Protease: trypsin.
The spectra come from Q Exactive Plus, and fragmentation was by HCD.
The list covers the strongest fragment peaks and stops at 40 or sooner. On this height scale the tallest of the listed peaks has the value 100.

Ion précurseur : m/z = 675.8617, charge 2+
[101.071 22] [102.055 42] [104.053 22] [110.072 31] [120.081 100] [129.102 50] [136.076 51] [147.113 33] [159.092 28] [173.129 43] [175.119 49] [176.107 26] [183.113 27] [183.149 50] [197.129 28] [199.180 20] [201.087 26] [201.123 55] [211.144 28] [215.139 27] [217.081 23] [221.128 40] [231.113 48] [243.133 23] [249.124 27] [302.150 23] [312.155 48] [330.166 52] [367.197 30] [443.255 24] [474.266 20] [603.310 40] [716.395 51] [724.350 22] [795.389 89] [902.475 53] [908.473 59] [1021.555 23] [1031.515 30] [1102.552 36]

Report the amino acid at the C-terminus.
Lysine, written K.

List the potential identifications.
1. LSELLAEVEGYK | 0.99

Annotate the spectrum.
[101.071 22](unassigned) [102.055 42](imm E) [104.053 22](unassigned) [110.072 31](unassigned) [120.081 100](unassigned) [129.102 50](y1-18) [136.076 51](imm Y) [147.113 33](y1) [159.092 28](unassigned) [173.129 43](a2) [175.119 49](unassigned) [176.107 26](unassigned) [183.113 27](b2-18) [183.149 50](unassigned) [197.129 28](unassigned) [199.180 20](unassigned) [201.087 26](unassigned) [201.123 55](b2) [211.144 28](unassigned) [215.139 27](unassigned) [217.081 23](unassigned) [221.128 40](unassigned) [231.113 48](unassigned) [243.133 23](unassigned) [249.124 27](unassigned) [302.150 23](unassigned) [312.155 48](b3-18) [330.166 52](b3) [367.197 30](y3) [443.255 24](unassigned) [474.266 20](unassigned) [603.310 40](unassigned) [716.395 51](unassigned) [724.350 22](y6) [795.389 89](y7) [902.475 53](unassigned) [908.473 59](y8) [1021.555 23](y9) [1031.515 30](unassigned) [1102.552 36](unassigned)

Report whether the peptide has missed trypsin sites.
No missed cleavages.

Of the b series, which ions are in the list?
b2 and b3.